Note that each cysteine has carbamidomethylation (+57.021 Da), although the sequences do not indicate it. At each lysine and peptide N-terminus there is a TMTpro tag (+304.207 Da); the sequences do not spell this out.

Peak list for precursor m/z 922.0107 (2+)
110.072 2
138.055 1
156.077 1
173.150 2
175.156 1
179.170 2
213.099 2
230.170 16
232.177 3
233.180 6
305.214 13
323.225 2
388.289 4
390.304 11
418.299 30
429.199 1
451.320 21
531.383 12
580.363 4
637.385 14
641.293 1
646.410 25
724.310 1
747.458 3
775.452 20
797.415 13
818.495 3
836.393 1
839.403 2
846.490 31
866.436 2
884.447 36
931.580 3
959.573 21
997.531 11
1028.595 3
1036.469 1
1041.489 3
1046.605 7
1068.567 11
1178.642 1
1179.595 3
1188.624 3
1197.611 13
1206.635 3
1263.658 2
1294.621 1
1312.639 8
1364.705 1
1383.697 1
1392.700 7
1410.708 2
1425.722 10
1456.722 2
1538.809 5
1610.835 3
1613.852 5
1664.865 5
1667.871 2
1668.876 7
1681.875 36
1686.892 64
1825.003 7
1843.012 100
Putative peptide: LLDEAISCGEK - almost certain, 99%
Modifications: only the fixed ones; Intensity explained: 71%; Bonds covered: 10 of 10; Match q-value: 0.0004; Protein match: Enoyl-CoA hydratase, mitochondrial (ECHS1, A0A9F2Q4D5); Residues: 191-201; Residues the ladder does not order: none
Peak labels:
  1843.012 p+
  884.447 y5+
  846.490 b5+
  418.299 b1+
  646.410 b3+
  959.573 b6+
  451.320 y1+
  775.452 b4+
  637.385 y3+
  305.214 cleaved tag
  1197.611 y8+
  797.415 y4+
  531.383 b2+
  390.304 a1+
  997.531 y6+
  1068.567 y7+
  1425.722 y10+
  1312.639 y9+
  1046.605 b7+
  1392.700 b10+
  580.363 y2+
  1028.595 b7-H2O+
  818.495 a5+
  931.580 a6+
  1206.635 b8+
  1179.595 y8-H2O+
  1188.624 b8-H2O+
  747.458 a4+
  1263.658 b9+
  866.436 y5-H2O+
  1364.705 a10+
  429.199 LDEA internal
  1178.642 a8+
  1294.621 y9-H2O+

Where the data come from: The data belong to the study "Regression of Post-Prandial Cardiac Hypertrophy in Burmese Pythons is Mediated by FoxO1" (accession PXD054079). Sample origin: Python bivittatus. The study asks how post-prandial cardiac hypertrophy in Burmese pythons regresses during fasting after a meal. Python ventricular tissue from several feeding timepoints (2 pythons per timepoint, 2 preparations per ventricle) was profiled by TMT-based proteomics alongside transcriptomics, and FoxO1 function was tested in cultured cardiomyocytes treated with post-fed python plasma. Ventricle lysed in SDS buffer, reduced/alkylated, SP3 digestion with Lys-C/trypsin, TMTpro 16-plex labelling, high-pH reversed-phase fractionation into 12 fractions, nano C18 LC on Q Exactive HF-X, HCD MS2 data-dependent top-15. Digestion of the proteins employed trypsin. Acquired on Q Exactive HF-X. Charge deconvolution was applied to those fragments whose charge was readable.